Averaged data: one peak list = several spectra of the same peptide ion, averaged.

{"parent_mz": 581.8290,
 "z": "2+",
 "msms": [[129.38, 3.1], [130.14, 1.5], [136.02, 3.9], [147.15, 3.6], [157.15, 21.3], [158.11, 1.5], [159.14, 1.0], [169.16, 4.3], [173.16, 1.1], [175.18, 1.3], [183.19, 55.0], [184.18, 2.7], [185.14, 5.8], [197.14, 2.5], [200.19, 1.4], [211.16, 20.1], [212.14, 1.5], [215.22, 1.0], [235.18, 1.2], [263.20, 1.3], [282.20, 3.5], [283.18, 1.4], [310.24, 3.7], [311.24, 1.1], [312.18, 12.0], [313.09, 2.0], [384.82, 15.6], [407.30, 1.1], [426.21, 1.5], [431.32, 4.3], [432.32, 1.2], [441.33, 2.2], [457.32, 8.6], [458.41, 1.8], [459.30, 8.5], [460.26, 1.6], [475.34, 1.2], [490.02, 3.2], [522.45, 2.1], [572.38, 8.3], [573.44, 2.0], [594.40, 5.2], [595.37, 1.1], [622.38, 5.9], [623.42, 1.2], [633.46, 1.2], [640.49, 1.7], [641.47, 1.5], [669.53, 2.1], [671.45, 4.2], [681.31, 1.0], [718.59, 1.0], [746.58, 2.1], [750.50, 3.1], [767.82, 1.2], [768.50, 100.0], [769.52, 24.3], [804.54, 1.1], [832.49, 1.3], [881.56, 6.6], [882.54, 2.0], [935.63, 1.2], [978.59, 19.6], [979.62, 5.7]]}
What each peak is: 147.15 (y1); 310.24 (y2); 457.32 (y3); 572.38 (y4); 671.45 (y5); 768.50 (y6); 384.82 (y6^2+); 881.56 (y7); 441.33 (y7^2+); 978.59 (y8); 490.02 (y8^2+); 185.14 (b2); 282.20 (b3); 750.50 (y6-H2O); 157.15 (a2); 136.02 (imm(Y)); 458.41 (y3 iso1); 769.52 (y6 iso1); 882.54 (y7 iso1); 979.62 (y8 iso1)
Top hit: ALPLPVDFYK (0.99)
Modified residues: none
Calculated mass: 1161.6434 Da

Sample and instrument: The biological source of the sample is Zea mays. Peptides were fragmented with HCD. The fragment scans are low resolution (about ±0.5 m/z).